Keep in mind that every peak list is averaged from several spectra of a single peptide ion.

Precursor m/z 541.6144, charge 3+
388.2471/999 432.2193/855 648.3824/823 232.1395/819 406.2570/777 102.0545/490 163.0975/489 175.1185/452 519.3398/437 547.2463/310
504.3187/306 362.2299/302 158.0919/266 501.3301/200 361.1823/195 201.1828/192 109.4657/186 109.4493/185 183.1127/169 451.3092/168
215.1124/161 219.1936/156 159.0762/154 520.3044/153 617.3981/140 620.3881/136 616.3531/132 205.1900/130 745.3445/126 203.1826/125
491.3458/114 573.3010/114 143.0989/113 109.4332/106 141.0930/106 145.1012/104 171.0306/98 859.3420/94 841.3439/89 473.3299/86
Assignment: (itraq8)-TIEVNNTDAEGR, confident
Modified residues: an iTRAQ 8-plex tag on the N-terminus
Formula: C59[13C]7H111N20[15N]O26
Theoretical neutral mass: 1621.8214 Da
Ion assignments:
175.1185: y1
232.1395: y2
361.1823: y3
432.2193: y4
547.2463: y5
406.2570: b1
519.3398: b2
648.3824: b3
158.0919: y1-NH3
215.1124: y2-NH3
859.3420: y8-NH3
501.3301: b2-H2O
491.3458: a2
620.3881: a3
102.0545: imm E

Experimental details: The biological material was derived from Arabidopsis thaliana. Fragmentation used: HCD.